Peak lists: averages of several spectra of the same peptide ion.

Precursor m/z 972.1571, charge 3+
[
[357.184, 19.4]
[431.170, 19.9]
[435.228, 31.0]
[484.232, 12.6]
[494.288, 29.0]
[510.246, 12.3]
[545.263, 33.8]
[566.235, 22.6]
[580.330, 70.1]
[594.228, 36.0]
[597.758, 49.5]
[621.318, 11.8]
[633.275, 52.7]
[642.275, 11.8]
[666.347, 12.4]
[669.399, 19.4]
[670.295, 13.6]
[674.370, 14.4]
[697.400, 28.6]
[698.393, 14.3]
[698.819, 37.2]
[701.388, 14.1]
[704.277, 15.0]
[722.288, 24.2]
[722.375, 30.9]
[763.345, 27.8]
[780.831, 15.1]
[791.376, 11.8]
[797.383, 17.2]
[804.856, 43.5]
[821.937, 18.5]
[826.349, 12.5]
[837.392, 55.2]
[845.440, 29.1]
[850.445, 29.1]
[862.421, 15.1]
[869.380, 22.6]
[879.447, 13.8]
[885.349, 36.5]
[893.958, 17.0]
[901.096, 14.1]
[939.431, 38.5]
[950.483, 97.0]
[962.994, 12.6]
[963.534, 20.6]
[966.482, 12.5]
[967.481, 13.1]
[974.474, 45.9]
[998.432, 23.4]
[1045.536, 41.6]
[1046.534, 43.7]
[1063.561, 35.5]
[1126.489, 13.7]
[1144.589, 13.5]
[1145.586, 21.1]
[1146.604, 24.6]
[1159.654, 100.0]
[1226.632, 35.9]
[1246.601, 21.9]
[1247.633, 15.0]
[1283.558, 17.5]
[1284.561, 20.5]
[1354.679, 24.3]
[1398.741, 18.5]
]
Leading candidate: PVPTDNSDLGESALETEPVIEQVFVTK (90%)
Modifications: none; Elemental formula: C128H204N30O47; Intensity explained: 21%; Bond coverage: 8 of 26; Residues whose order the peaks leave open: P1-D5, N6-D8, G10-A13, L14-E17, P18-V19, E21-V23, F24-K27
Matched peaks:
[
[357.184, 19.4] <?>
[431.170, 19.9] <?>
[435.228, 31.0] <?>
[484.232, 12.6] <?>
[494.288, 29.0] <y4>
[510.246, 12.3] <b5>
[545.263, 33.8] <?>
[566.235, 22.6] <?>
[580.330, 70.1] <y10++>
[594.228, 36.0] <?>
[597.758, 49.5] <?>
[621.318, 11.8] <?>
[633.275, 52.7] <?>
[642.275, 11.8] <?>
[666.347, 12.4] <?>
[669.399, 19.4] <?>
[670.295, 13.6] <?>
[674.370, 14.4] <?>
[697.400, 28.6] <?>
[698.393, 14.3] <?>
[698.819, 37.2] <?>
[701.388, 14.1] <?>
[704.277, 15.0] <?>
[722.288, 24.2] <?>
[722.375, 30.9] <?>
[763.345, 27.8] <?>
[780.831, 15.1] <?>
[791.376, 11.8] <?>
[797.383, 17.2] <?>
[804.856, 43.5] <?>
[821.937, 18.5] <?>
[826.349, 12.5] <b8>
[837.392, 55.2] <?>
[845.440, 29.1] <?>
[850.445, 29.1] <y7>
[862.421, 15.1] <?>
[869.380, 22.6] <?>
[879.447, 13.8] <?>
[885.349, 36.5] <?>
[893.958, 17.0] <?>
[901.096, 14.1] <?>
[939.431, 38.5] <b9>
[950.483, 97.0] <?>
[962.994, 12.6] <?>
[963.534, 20.6] <y8>
[966.482, 12.5] <prec-NH3+++>
[967.481, 13.1] <?>
[974.474, 45.9] <?>
[998.432, 23.4] <?>
[1045.536, 41.6] <?>
[1046.534, 43.7] <?>
[1063.561, 35.5] <?>
[1126.489, 13.7] <?>
[1144.589, 13.5] <?>
[1145.586, 21.1] <?>
[1146.604, 24.6] <?>
[1159.654, 100.0] <y10>
[1226.632, 35.9] <?>
[1246.601, 21.9] <?>
[1247.633, 15.0] <?>
[1283.558, 17.5] <b13>
[1284.561, 20.5] <b13 M+1>
[1354.679, 24.3] <?>
[1398.741, 18.5] <?>
]

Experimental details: The sample originates from Zea mays. Peptide fragmentation: CID.